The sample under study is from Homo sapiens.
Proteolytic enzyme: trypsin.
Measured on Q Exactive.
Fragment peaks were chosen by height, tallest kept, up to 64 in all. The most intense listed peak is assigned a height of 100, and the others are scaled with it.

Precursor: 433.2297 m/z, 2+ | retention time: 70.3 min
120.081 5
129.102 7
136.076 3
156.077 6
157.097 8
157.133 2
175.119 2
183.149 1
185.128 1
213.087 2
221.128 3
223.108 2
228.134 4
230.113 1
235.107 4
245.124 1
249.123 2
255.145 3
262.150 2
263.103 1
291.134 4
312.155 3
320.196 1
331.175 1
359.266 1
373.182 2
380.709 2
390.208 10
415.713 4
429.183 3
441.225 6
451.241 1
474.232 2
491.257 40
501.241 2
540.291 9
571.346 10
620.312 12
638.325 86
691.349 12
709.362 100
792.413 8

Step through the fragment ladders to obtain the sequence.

Precursor neutral mass is 864.445 Da (m/z 433.2297, charge state 2+).

Series: y; read from: C-terminus; start: water plus a proton (19.018):
y1 175.119: +156.101 = R
y2 262.150: +87.031 = S
y3 390.208: +128.058 = Q
y4 491.257: +101.049 = T
y5 638.325: +147.068 = F
y6 709.362: +71.037 = A
MH+ exceeds the last y ion by 156.09, corresponding to a gap that could be R, or G + V

b fragments, read from the N-terminus, starting with one proton (1.007):
b ion 157.097: +156.090 = a gap that could be R, or G + V
b ion 228.134: +71.037 = A

These steps get as far as <156.090>AFTQSR, leaving the gaps open.

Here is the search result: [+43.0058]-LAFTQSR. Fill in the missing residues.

The gap of 156.090 is [+43.0058]-L, calculated 156.090.
Total: 864.445 Da calculated, 864.445 Da from the precursor.

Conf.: 0.90
Peak labels:
immonium F: 120.081
a1: 129.102
b1: 157.097
y1: 175.119
int. FT-CO: 221.128
b2: 228.134
int. TQ: 230.113
y2-NH3: 245.124
int. FT: 249.123
y2: 262.150
y3-NH3: 373.182
y3: 390.208
y4-NH3: 474.232
y4: 491.257
y5-H2O: 620.312
y5: 638.325
y6: 709.362